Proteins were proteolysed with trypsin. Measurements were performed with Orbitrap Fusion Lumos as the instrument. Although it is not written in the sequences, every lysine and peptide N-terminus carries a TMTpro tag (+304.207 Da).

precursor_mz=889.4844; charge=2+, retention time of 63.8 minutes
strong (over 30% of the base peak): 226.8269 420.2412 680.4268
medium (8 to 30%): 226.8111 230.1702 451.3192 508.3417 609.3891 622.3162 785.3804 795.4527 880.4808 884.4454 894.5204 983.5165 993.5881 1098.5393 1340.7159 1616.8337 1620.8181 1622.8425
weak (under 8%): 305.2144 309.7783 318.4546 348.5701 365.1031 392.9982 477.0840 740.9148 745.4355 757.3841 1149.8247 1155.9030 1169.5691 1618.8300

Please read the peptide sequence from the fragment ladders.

Precursor: m/z 889.4844; charge: 2+; neutral mass: 1776.954 Da.

Start at 19.018 (water plus a proton) and follow the y series from the C-terminus:
y1 451.3192: +432.3014 = K(+304.21)
y2 508.3417: +57.0225 = G
y3 609.3891: +101.0474 = T
y4 680.4268: +71.0377 = A
y5 795.4527: +115.0259 = D
y6 894.5204: +99.0677 = V
y7 993.5881: +99.0677 = V
What is left from the last y ion to MH+: 784.37 = a gap that this step does not resolve

b fragments, read from the N-terminus, starting with one proton (1.007):
b1 420.2412: +419.2339 = D with the terminal +304.21
b? 622.3162: +202.0750 = a gap (could be A + M, or C + V, or D + S, in either order)
b? 785.3804: +163.0642 = Y
b? 884.4454: +99.0650 = V
b? 983.5165: +99.0711 = V
b? 1098.5393: +115.0228 = D
b? 1169.5691: +71.0298 = A
MH+ - H2O - last b ion: 590.38 = a gap that this step does not resolve

So far the sequence reads D[202.0750 Da]YVVDATGK, with masses in place of the unread parts.

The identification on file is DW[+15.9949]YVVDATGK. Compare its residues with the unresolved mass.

202.0750 = W[+15.9949] (calculated 202.074)
The whole peptide comes to 1776.954 Da, against 1776.954 measured.

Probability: 90%
Interpreted peaks: b1 = 420.2412, y4 = 680.4268, b4 = 884.4454, b6 = 1098.5393, y5 = 795.4527, b3 = 785.3804, y6 = 894.5204, y9-H2O = 1340.7159, p-H2O++ = 880.4808, y2 = 508.3417, y1 = 451.3192, y3 = 609.3891, b5 = 983.5165, y7 = 993.5881, b2 = 622.3162, whole tag = 305.2144, a3 = 757.3841, b7 = 1169.5691